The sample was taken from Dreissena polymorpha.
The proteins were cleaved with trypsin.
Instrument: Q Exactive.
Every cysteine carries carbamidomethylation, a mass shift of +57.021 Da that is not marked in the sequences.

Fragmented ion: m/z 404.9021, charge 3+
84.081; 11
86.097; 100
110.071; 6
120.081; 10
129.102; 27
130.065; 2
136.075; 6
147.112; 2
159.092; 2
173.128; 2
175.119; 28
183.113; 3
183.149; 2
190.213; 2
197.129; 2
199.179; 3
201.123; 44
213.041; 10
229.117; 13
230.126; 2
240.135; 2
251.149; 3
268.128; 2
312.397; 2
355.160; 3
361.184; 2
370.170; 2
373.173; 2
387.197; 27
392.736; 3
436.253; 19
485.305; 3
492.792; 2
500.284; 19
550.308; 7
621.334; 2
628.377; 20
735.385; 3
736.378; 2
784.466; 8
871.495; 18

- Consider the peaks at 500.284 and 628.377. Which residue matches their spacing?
  Subtraction gives 128.093, which matches the residue mass of lysine (K) (128.095).

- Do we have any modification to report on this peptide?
  Modifications to report: none.

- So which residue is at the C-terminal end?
  Arginine (R)

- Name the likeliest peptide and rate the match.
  {"IDISGVKLPDR": "99%"}

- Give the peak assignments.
  84.081 -> Imm-K-NH3, 86.097 -> Imm-L/I, 175.119 -> y1, 201.123 -> a2, 229.117 -> b2, 370.170 -> y3-NH3, 373.173 -> int. DISG, 387.197 -> y3, 392.736 -> y7^2, 436.253 -> y8^2, 492.792 -> y9^2, 500.284 -> y4, 550.308 -> y10^2, 628.377 -> y5, 784.466 -> y7, 871.495 -> y8

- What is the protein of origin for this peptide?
  Large ribosomal subunit protein eL6 (DPMN_010615, A0A9D4RZ92), residues 124 to 134.